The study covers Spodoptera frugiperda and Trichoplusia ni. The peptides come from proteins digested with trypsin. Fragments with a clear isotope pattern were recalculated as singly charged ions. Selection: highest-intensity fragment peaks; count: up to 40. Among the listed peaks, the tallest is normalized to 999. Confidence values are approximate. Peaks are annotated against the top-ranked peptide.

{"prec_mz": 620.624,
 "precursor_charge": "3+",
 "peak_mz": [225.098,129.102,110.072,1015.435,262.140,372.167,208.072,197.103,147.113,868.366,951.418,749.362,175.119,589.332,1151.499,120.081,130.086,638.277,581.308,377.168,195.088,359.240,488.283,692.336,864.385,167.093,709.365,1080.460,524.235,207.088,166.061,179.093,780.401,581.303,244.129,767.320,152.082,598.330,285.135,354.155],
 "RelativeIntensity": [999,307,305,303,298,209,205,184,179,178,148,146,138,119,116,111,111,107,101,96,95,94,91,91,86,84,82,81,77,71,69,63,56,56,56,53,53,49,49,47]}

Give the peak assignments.
y1 +R = 175.12 | y3 +AL = 359.24 | y4 +E = 488.28 | y5 +T = 589.33 | y6 +C[Carbamidomethyl] = 749.36 | y7 +D = 864.39 | y8 +S = 951.42 | y9 +E = 1080.46 | y10 +A = 1151.50 | b2 +KD = 244.13 | b5 +SLH = 581.30 | b6 +Q = 709.37 | b7 +A = 780.40 | b6-NH3 = 692.34 | imm. H = 110.07

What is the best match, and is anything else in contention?
KDSLHQAESDC[Carbamidomethyl]TEALR (prob. 0.99)